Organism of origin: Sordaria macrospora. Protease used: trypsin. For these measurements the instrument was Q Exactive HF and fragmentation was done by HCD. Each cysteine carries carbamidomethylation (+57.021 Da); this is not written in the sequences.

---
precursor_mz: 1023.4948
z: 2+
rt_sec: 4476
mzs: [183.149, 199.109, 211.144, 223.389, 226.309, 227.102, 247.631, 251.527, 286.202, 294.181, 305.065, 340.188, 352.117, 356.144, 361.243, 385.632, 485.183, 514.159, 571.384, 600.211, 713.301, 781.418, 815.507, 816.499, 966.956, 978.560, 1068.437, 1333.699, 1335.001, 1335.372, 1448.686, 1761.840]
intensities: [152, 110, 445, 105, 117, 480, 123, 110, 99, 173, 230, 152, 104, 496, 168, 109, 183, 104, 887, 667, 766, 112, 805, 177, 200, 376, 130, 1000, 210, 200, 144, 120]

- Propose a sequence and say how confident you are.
  LPEEEDPEEYPFPLTLK, almost certain, 99%

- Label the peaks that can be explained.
  * 361.243 = y3
* 571.384 = y5
* 815.507 = y7
* 978.560 = y8
* 1333.699 = y11
* 966.956 = y16^2
* 211.144 = b2
* 340.188 = b3
* 713.301 = b6
* 1068.437 = b9
* 183.149 = a2
* 199.109 = PE-28 internal
* 227.102 = PE internal
* 356.144 = PEE internal
* 600.211 = PEEED internal

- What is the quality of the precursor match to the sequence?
  Calculated m/z 1023.5013 implies an error of -6.4 ppm.

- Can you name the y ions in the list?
  y3, y5, y7, y8, y11 and y16.